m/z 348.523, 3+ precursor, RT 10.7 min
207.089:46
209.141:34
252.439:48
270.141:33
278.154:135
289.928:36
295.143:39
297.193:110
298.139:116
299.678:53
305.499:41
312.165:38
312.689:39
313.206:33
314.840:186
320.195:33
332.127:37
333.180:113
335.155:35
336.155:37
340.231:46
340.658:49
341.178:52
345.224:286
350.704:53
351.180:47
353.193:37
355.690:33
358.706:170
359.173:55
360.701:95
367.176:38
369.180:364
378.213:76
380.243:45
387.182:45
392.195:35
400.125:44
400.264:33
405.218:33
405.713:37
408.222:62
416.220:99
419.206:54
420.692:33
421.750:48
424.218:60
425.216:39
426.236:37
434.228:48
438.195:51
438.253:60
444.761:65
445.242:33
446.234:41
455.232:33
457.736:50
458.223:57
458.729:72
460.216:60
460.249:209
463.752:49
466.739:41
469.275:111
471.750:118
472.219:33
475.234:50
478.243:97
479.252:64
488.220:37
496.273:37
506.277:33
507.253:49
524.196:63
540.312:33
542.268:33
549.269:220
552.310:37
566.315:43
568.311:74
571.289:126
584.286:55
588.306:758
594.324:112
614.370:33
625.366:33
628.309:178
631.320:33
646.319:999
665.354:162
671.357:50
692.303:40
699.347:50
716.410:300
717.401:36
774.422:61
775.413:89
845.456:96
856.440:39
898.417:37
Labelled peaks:
ion	m/z
b3	270.14
y2	278.15
internal PAK	297.19
internal PAE	298.14
y9^3	314.84
internal EAM	332.13
internal PAEA	369.18
internal KPAE	426.24
y4-18	460.22
y9^2	471.75
y5	549.27
internal PAKPAE	594.32
y6-18	628.31
y6	646.32
y7	774.42
y8	845.46
Candidate: TPAKPAEAMK
Confidence: firm
Could also be: -
Modifications: none
Molecular formula: C45H78N12O14S
Monoisotopic mass: 1042.5481 Da
Explained intensity: 33%
Bonds covered: 6 of 9
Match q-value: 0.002
Precursor neutral mass: 1042.547 Da
Order taken from the database: A6-A8, M9-K10

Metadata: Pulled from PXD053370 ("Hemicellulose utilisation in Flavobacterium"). The sample was taken from Flavobacterium sp. F52. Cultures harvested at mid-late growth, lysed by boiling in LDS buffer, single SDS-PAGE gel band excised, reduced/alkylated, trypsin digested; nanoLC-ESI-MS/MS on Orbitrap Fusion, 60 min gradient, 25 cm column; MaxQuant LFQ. Conditions of this sample: strain: DSM2064 (UW101); material: whole cells; medium: minimal A medium with xyloglucan. Enzymatic digestion was performed using trypsin. Data acquired on Orbitrap Fusion.